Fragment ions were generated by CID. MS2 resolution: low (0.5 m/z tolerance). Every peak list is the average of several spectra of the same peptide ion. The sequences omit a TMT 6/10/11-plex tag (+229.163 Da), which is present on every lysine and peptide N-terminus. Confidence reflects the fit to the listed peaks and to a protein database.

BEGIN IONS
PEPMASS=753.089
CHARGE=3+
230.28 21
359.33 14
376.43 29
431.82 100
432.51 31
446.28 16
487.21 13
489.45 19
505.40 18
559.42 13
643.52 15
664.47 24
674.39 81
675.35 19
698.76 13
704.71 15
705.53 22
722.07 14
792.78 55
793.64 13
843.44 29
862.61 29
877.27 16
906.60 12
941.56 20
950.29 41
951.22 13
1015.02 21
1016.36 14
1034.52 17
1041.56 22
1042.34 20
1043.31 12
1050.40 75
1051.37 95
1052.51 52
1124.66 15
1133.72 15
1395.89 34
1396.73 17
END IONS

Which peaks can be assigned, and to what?
376.43 is y1, 505.40 is y2, 1124.66 is y5, 432.51 is y7+++, 1395.89 is y8, 792.78 is y10++, 906.60 is y12++, 950.29 is y13++, 359.33 is b1, 446.28 is b2, 559.42 is b3, 674.39 is b4, 1034.52 is b8, 1133.72 is b9, 877.27 is b12++, 431.82 is y3++ or b6++, 698.76 is y8++ or b11++, 862.61 is y3 or b6, 675.35 is b4 13C, 1396.73 is y8 13C

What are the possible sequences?
#1 ESIDTSTAVFDKEK (very high, 99%)